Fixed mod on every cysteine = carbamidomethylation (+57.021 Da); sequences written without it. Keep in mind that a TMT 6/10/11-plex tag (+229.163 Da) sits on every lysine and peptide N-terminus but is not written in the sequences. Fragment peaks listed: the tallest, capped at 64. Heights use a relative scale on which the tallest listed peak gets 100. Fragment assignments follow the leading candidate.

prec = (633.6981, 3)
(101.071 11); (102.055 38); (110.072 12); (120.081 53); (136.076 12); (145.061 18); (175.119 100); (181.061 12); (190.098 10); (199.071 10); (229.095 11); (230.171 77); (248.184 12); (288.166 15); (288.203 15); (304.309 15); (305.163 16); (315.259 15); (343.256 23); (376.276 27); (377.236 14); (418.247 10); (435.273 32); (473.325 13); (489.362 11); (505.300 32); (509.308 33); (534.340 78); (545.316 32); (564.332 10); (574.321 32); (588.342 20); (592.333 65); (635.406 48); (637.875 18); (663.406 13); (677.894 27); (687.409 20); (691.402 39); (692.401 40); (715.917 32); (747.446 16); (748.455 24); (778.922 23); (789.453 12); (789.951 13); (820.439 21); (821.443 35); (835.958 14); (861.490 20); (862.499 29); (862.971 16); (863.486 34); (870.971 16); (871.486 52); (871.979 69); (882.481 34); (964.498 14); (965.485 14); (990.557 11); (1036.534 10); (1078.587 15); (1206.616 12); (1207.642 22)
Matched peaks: 175.119 y1 +R, 882.481 y8, 677.894 y10(2+) +KD, 778.922 y12(2+) +SD, 343.256 b1 +I, 545.316 b3 +SD, 509.308 b5(2+) +KD, 588.342 b7(2+) +AS, 637.875 b8(2+) +V, 687.409 b9(2+) +V, 715.917 b10(2+) +G, 789.453 b11(2+) +F, 305.163 y2-NH3, 315.259 a1, 120.081 imm. F, 230.171 whole tag, 789.951 b11(2+) 13C
Assignment: ISDKDASVVGFFR
Probability correct: 0.99
Not ruled out: none in contention
Modifications: only the fixed ones; Error: +3.0 ppm; Backbone bonds with an ion: 9 of 12; Protein's organism: Rattus norvegicus; Neutral mass: 1898.072 Da; Cleavage: one end was not made by the enzyme

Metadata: Sample species: Rattus norvegicus. Recorded for this sample: material: adenohypophysis; multiplexed conditions: negative control and GnRH (gonadorelin) treated. The digestion used trypsin. How were the spectra acquired? On Q Exactive HF, using HCD.